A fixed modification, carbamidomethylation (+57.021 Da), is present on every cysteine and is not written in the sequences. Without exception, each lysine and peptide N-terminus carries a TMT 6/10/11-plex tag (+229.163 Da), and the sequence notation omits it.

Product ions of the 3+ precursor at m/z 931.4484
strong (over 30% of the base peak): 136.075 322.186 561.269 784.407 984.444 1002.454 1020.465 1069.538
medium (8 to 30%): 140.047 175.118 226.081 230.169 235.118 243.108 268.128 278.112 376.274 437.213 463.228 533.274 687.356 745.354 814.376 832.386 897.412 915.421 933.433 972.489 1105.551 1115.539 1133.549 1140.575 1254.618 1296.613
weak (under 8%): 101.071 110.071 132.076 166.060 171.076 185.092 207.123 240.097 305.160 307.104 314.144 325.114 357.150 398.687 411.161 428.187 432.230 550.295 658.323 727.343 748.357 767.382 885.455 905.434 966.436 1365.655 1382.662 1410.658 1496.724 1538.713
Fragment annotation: y2 at 322.186; y9 at 1069.538; b3 at 561.269; immonium Y at 136.075; b8-H2O at 1002.454; y6 at 784.407; b8 at 1020.465; b9 at 1133.549; b5 at 745.354; b6-H2O at 814.376; y11 at 1254.618; PH internal at 235.118; tag ion at 230.169; b9-H2O at 1115.539; NQ internal at 243.108; b7 at 933.433; y10 at 1140.575; b7-H2O at 915.421; y1 at 175.118; b10 at 1296.613; y3 at 437.213; b6 at 832.386; y5 at 687.356; a3 at 533.274; YN internal at 278.112; PHID internal at 463.228; a9 at 1105.551; y8 at 972.489; immonium H at 110.071; b11 at 1410.658; NQNA internal at 428.187; b4 at 658.323; PS internal at 185.092; PH-CO internal at 207.123; b5-H2O at 727.343; y7 at 885.455; immonium Q at 101.071; b12 at 1538.713; y4 at 550.295; y2-NH3 at 305.160; y12-NH3 at 1365.655; b2 at 432.230; a7 at 905.434; y13 at 1496.724; a11 at 1382.662; QNA internal at 314.144; NQN internal at 357.150; y6-NH3 at 767.382
Call: DSEPSSTSLYNQNAPSTPHIDFR - confident
Molecular formula: C117[13C]4H183N32[15N]O43; Monoisotopic mass: 2791.3252 Da; Error: -0.7 ppm; Matched intensity: 86%; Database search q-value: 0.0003

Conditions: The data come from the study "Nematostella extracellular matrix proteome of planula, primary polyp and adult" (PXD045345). Sample species: Nematostella vectensis. Conditions of this sample: material: decellularized mesoglea (extracellular matrix). Proteins were cut into peptides with trypsin. The measurements were made on Q Exactive.